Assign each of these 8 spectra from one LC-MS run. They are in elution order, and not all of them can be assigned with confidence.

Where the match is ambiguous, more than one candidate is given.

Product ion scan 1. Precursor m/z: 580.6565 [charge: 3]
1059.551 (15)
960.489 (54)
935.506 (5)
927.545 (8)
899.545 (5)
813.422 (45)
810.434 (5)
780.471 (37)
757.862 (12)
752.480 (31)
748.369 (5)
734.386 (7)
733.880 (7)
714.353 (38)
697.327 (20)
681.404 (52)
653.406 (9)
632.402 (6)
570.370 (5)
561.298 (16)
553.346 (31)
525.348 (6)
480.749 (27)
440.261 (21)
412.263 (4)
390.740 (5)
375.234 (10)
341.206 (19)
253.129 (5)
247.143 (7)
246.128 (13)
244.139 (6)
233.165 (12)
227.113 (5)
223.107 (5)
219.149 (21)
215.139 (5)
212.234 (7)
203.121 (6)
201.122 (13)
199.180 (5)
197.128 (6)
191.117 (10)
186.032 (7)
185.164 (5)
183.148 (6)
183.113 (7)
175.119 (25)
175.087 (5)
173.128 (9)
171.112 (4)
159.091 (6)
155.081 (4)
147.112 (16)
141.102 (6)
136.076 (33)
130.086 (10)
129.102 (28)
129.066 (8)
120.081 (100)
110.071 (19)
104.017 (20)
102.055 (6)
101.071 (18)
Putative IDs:
1) SRPVLQVFVH(ox)GESLR	90%
Explained peaks: 175.12 y1+; 375.23 y3+; 561.30 y5+; 714.35 y6+; 813.42 y7+; 960.49 y8+; 480.75 y8++; 1059.55 y9+; 244.14 b2+; 440.26 b4+; 553.35 b5+; 681.40 b6+; 341.21 b6++; 780.47 b7+; 390.74 b7++; 927.55 b8+; 697.33 y6-NH3+; 227.11 b2-NH3+; 525.35 a5+; 653.41 a6+; 752.48 a7+; 899.55 a8+; 173.13 int. SL-CO; 183.11 int. SL-H2O; 197.13 int. PV; 201.12 int. SL; 219.15 int. VF-CO; 247.14 int. VF; 253.13 int. VH(ox); 101.07 imm Q; 102.06 imm E; 110.07 imm H; 120.08 imm F

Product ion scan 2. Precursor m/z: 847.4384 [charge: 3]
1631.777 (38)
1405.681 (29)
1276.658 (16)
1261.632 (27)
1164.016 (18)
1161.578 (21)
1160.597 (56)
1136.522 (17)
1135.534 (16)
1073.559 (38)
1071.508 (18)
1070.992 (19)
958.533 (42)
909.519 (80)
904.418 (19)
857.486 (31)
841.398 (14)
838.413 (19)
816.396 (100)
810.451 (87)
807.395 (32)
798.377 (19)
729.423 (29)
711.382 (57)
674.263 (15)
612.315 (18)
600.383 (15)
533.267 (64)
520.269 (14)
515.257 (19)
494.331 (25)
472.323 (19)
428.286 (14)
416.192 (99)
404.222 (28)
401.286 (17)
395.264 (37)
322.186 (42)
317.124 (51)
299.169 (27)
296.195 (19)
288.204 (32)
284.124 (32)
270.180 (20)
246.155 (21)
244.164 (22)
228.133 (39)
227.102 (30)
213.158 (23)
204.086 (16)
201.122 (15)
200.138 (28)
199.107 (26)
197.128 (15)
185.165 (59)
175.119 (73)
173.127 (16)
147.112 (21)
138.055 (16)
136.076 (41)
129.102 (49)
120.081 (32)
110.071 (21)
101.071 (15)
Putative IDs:
1) YH(ox)VPVVVVPEGSTSDTQEQAILR	75%
2) something unlisted	25%
Explained peaks: 175.12 y1+; 288.20 y2+; 401.29 y3+; 472.32 y4+; 600.38 y5+; 729.42 y6+; 857.49 y7+; 958.53 y8+; 1073.56 y9+; 1160.60 y10+; 1261.63 y11+; 1405.68 y13+; 1631.78 y15+; 816.40 y15++; 317.12 b2+; 416.19 b3+; 612.32 b5+; 711.38 b6+; 810.45 b7+; 909.52 b8+; 807.40 y15-H2O++; 197.13 int. VP; 199.11 int. PE-CO; 227.10 int. PE; 284.12 int. PEG; 296.20 int. VPV; 395.26 int. VPVV; 494.33 int. PVVVV; 101.07 imm Q; 110.07 imm H; 136.08 imm Y

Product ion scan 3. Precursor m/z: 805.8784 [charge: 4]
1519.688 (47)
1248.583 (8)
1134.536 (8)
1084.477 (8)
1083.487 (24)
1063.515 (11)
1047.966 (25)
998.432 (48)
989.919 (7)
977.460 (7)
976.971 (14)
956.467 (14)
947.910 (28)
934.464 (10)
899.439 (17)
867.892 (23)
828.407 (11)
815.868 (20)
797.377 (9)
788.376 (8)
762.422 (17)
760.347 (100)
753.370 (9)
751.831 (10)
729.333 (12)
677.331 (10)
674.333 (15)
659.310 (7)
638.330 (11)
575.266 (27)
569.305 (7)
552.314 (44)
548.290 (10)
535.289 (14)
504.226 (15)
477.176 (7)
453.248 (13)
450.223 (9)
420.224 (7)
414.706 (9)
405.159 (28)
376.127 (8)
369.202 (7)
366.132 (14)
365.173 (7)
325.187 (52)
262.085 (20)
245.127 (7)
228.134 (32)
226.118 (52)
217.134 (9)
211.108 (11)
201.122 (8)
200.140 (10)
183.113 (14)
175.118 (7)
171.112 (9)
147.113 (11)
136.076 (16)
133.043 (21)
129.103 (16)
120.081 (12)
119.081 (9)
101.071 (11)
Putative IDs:
1) LNPQVPFC(cam)VAVTC(cam)SQPC(pam)NAEEKEQC(cam)LK	75%
2) something unlisted	25%
Explained peaks: 147.11 y1+; 420.22 y3+; 548.29 y4+; 677.33 y5+; 934.46 y7+; 1063.52 y8+; 1134.54 y9+; 1248.58 y10+; 1519.69 y12+; 760.35 y12++; 867.89 y14++; 947.91 y15++; 998.43 y16++; 1047.97 y17++; 1083.49 y18++; 228.13 b2+; 325.19 b3+; 453.25 b4+; 552.31 b5+; 956.47 b8+; 129.10 y1-H2O+; 751.83 y12-NH3++; 815.87 y13-NH3++; 989.92 y16-NH3++; 211.11 b2-NH3+; 535.29 b5-NH3+; 200.14 a2+; 171.11 int. VA; 183.11 int. VT-H2O; 201.12 int. VT; 217.13 int. PF-CO; 226.12 int. PQ; 245.13 int. PF; 262.09 int. TC(cam); 376.13 int. C(cam)SQ; 405.16 int. PFC(cam); 477.18 int. TC(cam)SQ; 504.23 int. VPFC(cam); 569.31 int. PQVPF; 575.27 int. PFC(cam)VA; 674.33 int. PFC(cam)VAV; 101.07 imm Q; 120.08 imm F; 133.04 imm C(cam)

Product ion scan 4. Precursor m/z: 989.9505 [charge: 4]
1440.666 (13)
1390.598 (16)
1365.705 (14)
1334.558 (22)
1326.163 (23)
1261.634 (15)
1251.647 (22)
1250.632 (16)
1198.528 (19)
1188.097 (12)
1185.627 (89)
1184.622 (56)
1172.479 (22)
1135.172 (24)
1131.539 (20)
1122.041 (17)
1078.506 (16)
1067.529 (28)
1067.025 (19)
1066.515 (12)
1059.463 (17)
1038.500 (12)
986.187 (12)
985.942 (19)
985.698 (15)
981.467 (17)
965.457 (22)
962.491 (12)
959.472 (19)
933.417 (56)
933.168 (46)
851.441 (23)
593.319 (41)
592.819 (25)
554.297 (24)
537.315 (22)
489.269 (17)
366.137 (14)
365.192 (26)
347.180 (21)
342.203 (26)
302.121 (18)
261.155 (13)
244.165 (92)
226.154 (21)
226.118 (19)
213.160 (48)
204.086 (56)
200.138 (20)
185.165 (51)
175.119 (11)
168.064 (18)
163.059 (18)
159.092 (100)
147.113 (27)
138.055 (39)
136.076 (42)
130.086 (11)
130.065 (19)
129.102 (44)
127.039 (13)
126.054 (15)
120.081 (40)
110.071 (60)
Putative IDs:
1) NLHNC(cam)VNIIVLADHGMDQ(deam)TSC(cam)DRVEYMTDYFPK	45%
2) NLHNC(cam)VNIIVLADHGMDQTSC(cam)DRVEYMTDYFPK at M+1	15%
3) something unlisted	40%
The 1 Da shift has two readings: isotope or deamidation.
Explained peaks (first sequence): 147.11 y1+; 244.17 y2+; 554.30 y4+; 1172.48 y19++; 1390.60 y23++; 933.17 y31++++; 365.19 b3+; 965.46 b8+; 1135.17 b29+++; 129.10 y1-H2O+; 130.09 y1-NH3+; 226.15 y2-H2O+; 347.18 b3-H2O+; 200.14 a2+; 985.70 p-NH3++++; 110.07 imm H; 120.08 imm F; 136.08 imm Y; 933.42 y31++++ isotope; 985.94 p-NH3++++ isotope; 986.19 p-NH3++++ 2nd isotope

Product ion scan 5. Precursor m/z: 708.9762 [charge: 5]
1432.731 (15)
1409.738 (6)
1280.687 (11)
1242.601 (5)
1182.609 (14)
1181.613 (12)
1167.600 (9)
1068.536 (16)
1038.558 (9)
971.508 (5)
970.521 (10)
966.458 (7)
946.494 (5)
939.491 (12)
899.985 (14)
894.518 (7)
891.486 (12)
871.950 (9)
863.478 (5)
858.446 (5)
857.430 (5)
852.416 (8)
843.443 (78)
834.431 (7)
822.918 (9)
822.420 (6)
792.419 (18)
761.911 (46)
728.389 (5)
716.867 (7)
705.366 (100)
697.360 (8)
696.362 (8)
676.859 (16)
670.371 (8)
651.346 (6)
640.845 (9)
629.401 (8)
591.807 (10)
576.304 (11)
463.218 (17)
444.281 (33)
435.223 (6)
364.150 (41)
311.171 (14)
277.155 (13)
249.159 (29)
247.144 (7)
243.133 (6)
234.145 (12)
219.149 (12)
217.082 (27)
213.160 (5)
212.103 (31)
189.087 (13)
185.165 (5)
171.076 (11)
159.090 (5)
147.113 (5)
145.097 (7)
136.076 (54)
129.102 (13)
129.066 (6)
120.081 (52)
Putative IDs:
1) TDFVLEFPRPVMPNVIYIGGINC(pam)HQGKPLSK	75%
2) something unlisted	25%
Explained peaks: 147.11 y1+; 234.15 y2+; 444.28 y4+; 629.40 y6+; 894.52 y8+; 1182.61 y10+; 591.81 y10++; 676.86 y12++; 1409.74 y13+; 705.37 y13++; 761.91 y14++; 843.44 y15++; 899.99 y16++; 217.08 b2+; 364.15 b3+; 463.22 b4+; 576.30 b5+; 852.42 b7+; 651.35 b11++; 1432.73 b12+; 716.87 b12++; 822.42 b14++; 871.95 b15++; 129.10 y1-H2O+; 696.36 y13-H2O++; 834.43 y15-H2O++; 189.09 a2+; 435.22 a4+; 185.17 int. VL-CO; 212.10 int. PN; 213.16 int. VL; 219.15 int. FV-CO; 243.13 int. LE; 247.14 int. FV; 249.16 int. IY-CO; 277.16 int. IY; 311.17 int. PNV; 120.08 imm F; 136.08 imm Y; 822.92 b14++ isotope

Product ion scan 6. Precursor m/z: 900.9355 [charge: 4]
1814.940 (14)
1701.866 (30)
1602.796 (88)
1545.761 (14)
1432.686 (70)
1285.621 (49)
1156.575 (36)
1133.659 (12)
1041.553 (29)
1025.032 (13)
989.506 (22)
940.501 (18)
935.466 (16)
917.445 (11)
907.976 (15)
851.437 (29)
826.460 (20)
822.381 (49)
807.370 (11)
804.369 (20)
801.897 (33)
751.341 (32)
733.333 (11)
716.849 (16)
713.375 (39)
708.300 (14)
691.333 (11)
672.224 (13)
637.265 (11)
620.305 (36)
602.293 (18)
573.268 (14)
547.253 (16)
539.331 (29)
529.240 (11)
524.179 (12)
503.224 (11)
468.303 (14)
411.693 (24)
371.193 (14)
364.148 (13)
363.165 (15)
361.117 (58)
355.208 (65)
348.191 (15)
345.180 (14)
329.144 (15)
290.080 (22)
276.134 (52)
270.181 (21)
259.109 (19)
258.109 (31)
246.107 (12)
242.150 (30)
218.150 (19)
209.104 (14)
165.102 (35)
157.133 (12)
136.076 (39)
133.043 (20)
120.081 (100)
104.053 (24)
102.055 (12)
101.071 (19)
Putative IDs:
1) FQSSAVMALQEAC(cam)EAYLVGLFEDTNLC(pam)AIHAK	75%
2) something unlisted	25%
Explained peaks: 218.15 y2+; 355.21 y3+; 539.33 y5+; 713.38 y6+; 826.46 y7+; 940.50 y8+; 1041.55 y9+; 1156.58 y10+; 1285.62 y11+; 1432.69 y12+; 716.85 y12++; 1545.76 y13+; 1602.80 y14+; 801.90 y14++; 1701.87 y15+; 851.44 y15++; 1814.94 y16+; 907.98 y16++; 989.51 y17++; 1025.03 y18++; 276.13 b2+; 363.17 b3+; 620.31 b6+; 751.34 b7+; 822.38 b8+; 935.47 b9+; 259.11 b2-NH3+; 503.22 b5-H2O+; 602.29 b6-H2O+; 733.33 b7-H2O+; 804.37 b8-H2O+; 917.45 b9-H2O+; 209.10 int. HA; 242.15 int. LQ; 246.11 int. SSA; 258.11 int. QE; 270.18 int. LVG; 290.08 int. C(cam)E; 329.14 int. QEA; 345.18 int. SSAV; 348.19 int. AYL; 361.12 int. EAC(cam); 364.15 int. EAY; 371.19 int. LQE; 524.18 int. C(cam)EAY; 101.07 imm Q; 102.06 imm E; 104.05 imm M; 120.08 imm F; 133.04 imm C(cam); 136.08 imm Y

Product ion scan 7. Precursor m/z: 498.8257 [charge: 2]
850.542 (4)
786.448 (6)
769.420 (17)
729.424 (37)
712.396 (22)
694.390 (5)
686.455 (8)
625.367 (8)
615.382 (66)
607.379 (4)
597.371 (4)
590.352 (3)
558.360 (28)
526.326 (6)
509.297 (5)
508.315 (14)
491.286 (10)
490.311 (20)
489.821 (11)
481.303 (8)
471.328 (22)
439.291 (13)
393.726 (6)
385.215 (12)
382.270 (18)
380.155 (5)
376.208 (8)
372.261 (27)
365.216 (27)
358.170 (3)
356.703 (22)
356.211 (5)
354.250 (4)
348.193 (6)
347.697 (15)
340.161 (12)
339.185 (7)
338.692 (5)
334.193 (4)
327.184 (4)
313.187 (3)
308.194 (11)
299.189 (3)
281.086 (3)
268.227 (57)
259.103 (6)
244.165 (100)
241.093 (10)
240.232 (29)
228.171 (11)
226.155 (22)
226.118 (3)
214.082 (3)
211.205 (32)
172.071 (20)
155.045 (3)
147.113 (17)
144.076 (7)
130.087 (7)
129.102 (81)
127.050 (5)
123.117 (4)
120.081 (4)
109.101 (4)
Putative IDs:
1) (myr)-GNGSVKPK	90%
Explained peaks: 147.11 y1+; 244.17 y2+; 372.26 y3+; 471.33 y4+; 558.36 y5+; 615.38 y6+; 308.19 y6++; 729.42 y7+; 365.22 y7++; 268.23 b1+; 382.27 b2+; 439.29 b3+; 526.33 b4+; 850.54 b7+; 129.10 y1-H2O+; 130.09 y1-NH3+; 226.16 y2-H2O+; 354.25 y3-H2O+; 597.37 y6-H2O+; 299.19 y6-H2O++; 712.40 y7-NH3+; 356.21 y7-H2O++; 356.70 y7-NH3++; 508.32 b4-H2O+; 509.30 b4-NH3+; 607.38 b5-H2O+; 240.23 a1+; 489.82 p-H2O++; 490.31 p-NH3++; 144.08 int. NG-CO; 172.07 int. NG; 228.17 int. VK; 241.09 int. NGS-H2O; 259.10 int. NGS; 358.17 int. NGSV

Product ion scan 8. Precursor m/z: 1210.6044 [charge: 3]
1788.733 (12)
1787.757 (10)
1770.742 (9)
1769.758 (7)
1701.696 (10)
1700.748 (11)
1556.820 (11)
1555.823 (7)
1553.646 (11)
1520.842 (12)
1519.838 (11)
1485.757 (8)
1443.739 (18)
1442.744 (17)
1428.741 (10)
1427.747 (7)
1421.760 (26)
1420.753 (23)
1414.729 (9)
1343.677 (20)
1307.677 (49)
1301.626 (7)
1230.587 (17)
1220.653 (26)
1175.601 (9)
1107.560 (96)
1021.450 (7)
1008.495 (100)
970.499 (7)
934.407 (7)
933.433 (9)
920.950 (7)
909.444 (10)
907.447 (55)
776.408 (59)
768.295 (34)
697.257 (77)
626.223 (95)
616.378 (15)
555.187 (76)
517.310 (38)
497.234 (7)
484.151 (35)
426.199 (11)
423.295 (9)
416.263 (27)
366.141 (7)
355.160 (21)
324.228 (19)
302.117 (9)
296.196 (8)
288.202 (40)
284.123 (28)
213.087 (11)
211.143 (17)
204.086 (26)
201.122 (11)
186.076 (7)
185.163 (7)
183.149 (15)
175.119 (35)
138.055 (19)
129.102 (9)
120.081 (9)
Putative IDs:
1) C(cam)Q(-nh3)PDAAAAPSFMHSVFSPLLVLSLVTMC(cam)VTQLR	70%
2) something unlisted	30%
Explained peaks: 175.12 y1+; 288.20 y2+; 416.26 y3+; 517.31 y4+; 616.38 y5+; 776.41 y6+; 907.45 y7+; 1008.50 y8+; 1107.56 y9+; 1220.65 y10+; 1307.68 y11+; 1420.75 y12+; 1519.84 y13+; 484.15 b4+; 555.19 b5+; 626.22 b6+; 697.26 b7+; 768.30 b8+; 1553.65 b15+; 1787.76 b17+; 1769.76 b17-H2O+; 1770.74 b17-NH3+; 934.41 b18-NH3++; 183.15 int. PL-CO; 201.12 int. LS; 211.14 int. PL; 213.09 int. PD; 284.12 int. PDA; 324.23 int. PLL; 355.16 int. PDAA; 423.30 int. PLLV; 426.20 int. PDAAA; 497.23 int. PDAAAA; 120.08 imm F; 1421.76 y12+ isotope; 1520.84 y13+ isotope

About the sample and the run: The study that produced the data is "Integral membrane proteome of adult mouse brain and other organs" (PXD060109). The sample was sourced from Mus musculus. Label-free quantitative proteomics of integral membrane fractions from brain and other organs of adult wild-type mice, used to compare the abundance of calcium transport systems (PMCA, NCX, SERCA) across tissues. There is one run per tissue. Experimental condition: genotype: wild type; material: intestine; extract: integral membrane fraction (carbonate-extracted); time: adult. Cleaved with trypsin.